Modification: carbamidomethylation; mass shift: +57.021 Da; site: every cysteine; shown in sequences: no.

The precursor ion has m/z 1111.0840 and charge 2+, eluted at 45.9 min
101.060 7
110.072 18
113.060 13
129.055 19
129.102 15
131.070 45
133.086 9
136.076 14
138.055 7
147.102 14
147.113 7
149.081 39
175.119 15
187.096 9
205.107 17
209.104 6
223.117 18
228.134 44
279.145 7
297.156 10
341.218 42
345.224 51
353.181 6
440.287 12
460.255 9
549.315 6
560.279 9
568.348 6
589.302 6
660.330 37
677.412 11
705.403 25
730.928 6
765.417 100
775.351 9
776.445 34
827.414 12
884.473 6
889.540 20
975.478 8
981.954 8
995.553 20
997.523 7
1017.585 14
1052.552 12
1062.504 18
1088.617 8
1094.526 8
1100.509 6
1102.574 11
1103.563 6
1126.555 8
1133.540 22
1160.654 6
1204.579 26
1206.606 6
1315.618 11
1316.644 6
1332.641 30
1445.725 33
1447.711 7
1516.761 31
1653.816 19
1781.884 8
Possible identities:
1. VQLVQHAIQAASSIDAEDGLR - confident, 99%
Calculated monoisotopic mass: 2220.1499 Da
Precursor mass error: +1.6 ppm
Bonds covered: 17 of 20
Organism: Homo sapiens
Observed mass: 2220.153 Da
Residues whose order the peaks leave open: V1-Q2, S13-I14, G19-L20
Assigned peaks: 175.119 y1, 345.224 y3, 460.255 y4, 589.302 y5, 660.330 y6, 775.351 y7, 975.478 y9, 1062.504 y10, 1133.540 y11, 1204.579 y12, 1332.641 y13, 1445.725 y14, 1516.761 y15, 1653.816 y16, 827.414 y16 2+, 1781.884 y17, 997.523 y19 2+, 228.134 b2, 341.218 b3, 440.287 b4, 568.348 b5, 705.403 b6, 776.445 b7, 1017.585 b9, 1088.617 b10, 1315.618 y13-NH3, 1052.552 y20-H2O 2+, 677.412 a6, 1102.574 prec-NH3 2+, 209.104 internal-HA, 110.072 immonium H

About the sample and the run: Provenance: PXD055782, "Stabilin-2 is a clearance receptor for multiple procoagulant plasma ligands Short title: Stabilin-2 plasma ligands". The origin of the sample is Homo sapiens. Experimental condition: material: cultured cells incubated with human plasma; treatment: human plasma and biotin (TurboID proximity labeling); extract: streptavidin pull-down of biotinylated proteins. Digested with trypsin. Precursors were fragmented using HCD; instrument: Q Exactive.